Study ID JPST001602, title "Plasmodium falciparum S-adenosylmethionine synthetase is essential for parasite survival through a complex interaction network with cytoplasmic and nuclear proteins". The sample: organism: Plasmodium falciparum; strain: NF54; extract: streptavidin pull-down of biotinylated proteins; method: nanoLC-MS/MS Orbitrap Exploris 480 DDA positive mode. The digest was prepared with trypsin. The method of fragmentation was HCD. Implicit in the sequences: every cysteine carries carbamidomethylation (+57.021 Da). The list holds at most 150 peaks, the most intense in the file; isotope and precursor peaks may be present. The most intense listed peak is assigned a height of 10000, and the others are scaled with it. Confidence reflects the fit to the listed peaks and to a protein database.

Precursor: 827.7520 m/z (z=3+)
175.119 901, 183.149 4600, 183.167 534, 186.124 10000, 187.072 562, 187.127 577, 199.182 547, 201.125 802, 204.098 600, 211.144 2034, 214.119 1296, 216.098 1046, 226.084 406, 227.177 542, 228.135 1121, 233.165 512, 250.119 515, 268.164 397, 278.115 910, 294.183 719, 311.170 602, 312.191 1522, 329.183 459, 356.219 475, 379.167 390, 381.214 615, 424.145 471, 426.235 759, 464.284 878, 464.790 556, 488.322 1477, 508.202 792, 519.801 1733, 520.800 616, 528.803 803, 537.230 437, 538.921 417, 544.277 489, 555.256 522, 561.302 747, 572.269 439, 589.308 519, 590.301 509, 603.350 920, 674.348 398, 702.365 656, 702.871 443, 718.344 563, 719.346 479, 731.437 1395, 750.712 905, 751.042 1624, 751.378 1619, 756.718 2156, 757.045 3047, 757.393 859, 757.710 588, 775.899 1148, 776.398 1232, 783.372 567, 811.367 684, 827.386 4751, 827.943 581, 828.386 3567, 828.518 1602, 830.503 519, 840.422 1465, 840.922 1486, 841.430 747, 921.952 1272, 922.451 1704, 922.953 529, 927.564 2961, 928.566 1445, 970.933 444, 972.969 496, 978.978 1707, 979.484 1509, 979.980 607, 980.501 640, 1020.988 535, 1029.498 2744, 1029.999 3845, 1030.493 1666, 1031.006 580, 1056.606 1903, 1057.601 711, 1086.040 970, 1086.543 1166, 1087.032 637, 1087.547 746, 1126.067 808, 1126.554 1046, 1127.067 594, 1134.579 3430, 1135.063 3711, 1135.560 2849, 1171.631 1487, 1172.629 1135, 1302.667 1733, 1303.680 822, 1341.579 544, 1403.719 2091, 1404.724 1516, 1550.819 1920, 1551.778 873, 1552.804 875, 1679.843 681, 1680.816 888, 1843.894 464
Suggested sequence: NVPLTNYEFTMDEPVKDTVIR 99%
Modified residues: none
Elemental formula: C110H173N27O36S
Theoretical neutral mass: 2480.2257 Da
Bonds covered: 17 of 20
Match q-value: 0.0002
Order not shown by the fragments: N1-V2, T18-I20
Peak identities: 175.119 y1 +R, 488.322 y4 +TVI, 603.350 y5 +D, 731.437 y6 +K, 830.503 y7 +V, 927.564 y8 +P, 464.284 y8++, 1056.606 y9 +E, 528.803 y9++, 1171.631 y10 +D, 1302.667 y11 +M, 1403.719 y12 +T, 702.365 y12++, 1550.819 y13 +F, 775.899 y13++, 1679.843 y14 +E, 840.422 y14++, 921.952 y15++ +Y, 978.978 y16++ +N, 1029.498 y17++ +T, 1086.040 y18++ +L, 1134.579 y19++ +P, 756.718 y19+++, 214.119 b2 +NV, 311.170 b3 +P, 519.801 y9-H2O++, 1020.988 y17-NH3++, 1126.067 y19-NH3++, 186.124 a2, 183.149 internal-PL-CO, 201.125 internal-TV, 211.144 internal-PL, 216.098 internal-TN, 250.119 internal-NY-CO, 278.115 internal-NY, 294.183 internal-PLT-H2O, 312.191 internal-PLT, 329.183 internal-LTN, 426.235 internal-PLTN, 508.202 internal-TNYE, 718.344 internal-PLTNYE, 187.127 a2 isotope, 464.790 y8++ isotope, 702.871 y12++ isotope, 719.346 internal-PLTNYE isotope, 776.398 y13++ isotope, 840.922 y14++ isotope, 841.430 y14++ 2nd isotope, 922.451 y15++ isotope, 922.953 y15++ 2nd isotope, 928.566 y8 isotope, 979.484 y16++ isotope, 979.980 y16++ 2nd isotope, 1029.999 y17++ isotope, 1030.493 y17++ 2nd isotope, 1057.601 y9 isotope, 1086.543 y18++ isotope, 1172.629 y10 isotope, 1303.680 y11 isotope, 1404.724 y12 isotope